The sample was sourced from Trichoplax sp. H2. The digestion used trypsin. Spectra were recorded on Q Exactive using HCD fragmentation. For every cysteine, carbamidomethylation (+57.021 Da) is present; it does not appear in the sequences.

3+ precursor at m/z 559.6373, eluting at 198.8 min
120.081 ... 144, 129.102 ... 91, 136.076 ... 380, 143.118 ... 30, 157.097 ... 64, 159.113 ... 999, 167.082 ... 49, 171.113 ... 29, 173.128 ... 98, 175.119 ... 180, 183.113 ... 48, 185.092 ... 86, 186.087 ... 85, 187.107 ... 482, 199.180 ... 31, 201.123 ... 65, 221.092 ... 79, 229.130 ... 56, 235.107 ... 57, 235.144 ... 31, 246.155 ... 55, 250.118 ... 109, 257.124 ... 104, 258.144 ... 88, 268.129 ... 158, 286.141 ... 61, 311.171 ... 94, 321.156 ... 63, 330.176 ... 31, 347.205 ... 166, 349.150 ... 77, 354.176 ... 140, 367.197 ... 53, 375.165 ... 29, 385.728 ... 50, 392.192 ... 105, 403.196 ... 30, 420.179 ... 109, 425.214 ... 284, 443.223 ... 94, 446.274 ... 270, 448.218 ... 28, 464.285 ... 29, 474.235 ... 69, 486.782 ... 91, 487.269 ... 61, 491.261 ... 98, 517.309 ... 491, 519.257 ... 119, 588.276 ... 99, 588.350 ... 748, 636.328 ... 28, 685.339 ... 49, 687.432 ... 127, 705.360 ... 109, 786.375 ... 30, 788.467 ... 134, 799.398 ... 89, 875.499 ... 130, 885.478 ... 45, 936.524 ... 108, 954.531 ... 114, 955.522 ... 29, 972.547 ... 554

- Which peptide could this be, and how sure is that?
  1. SVAGGAYVPSTVAAVTAR (prob. 0.99)

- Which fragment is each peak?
  159.113 = a_2+, 588.350 = y_6+, 972.547 = y_10+, 517.309 = y_5+, 187.107 = b_2+, 136.076 = imm(Y), 425.214 = b_6-H2O+, 446.274 = y_4+, 175.119 = y_1+, 347.205 = y_3+, 268.129 = int PST-H2O, 354.176 = b_5-H2O+, 788.467 = y_8+, 875.499 = y_9+, 954.531 = y_10-H2O+, 705.360 = b_8+, 257.124 = int AGGA, 588.276 = b_7-H2O+, 173.128 = int TV-CO, 443.223 = b_6+, 486.782 = y_10++, 258.144 = b_3+, 185.092 = int PS, 186.087 = int AGG, 349.150 = int GGAY, 201.123 = int TV, 157.097 = int PS-CO, 286.141 = int PST, 235.107 = int AY, 229.130 = y_2-NH3+, 246.155 = y_2+, 385.728 = y_8-H2O++, 167.082 = int PS-H2O, 183.113 = int TV-H2O, 330.176 = y_3-NH3+, 143.118 = int VA-CO, 955.522 = y_10-NH3+, 171.113 = int VA

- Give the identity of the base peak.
  m/z 159.113 = a_2+; the first 2 residues (SV), charge 1+, minus CO.

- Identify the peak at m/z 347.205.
  Ion: y_3+. m/z: 347.205. Corresponds to the last 3 residues (TAR), charge 1+.

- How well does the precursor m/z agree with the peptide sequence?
  The calculated m/z is 559.6371, so the error is +0.4 ppm.

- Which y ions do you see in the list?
  y1, y2, y3, y4, y5, y6, y8, y9 and y10.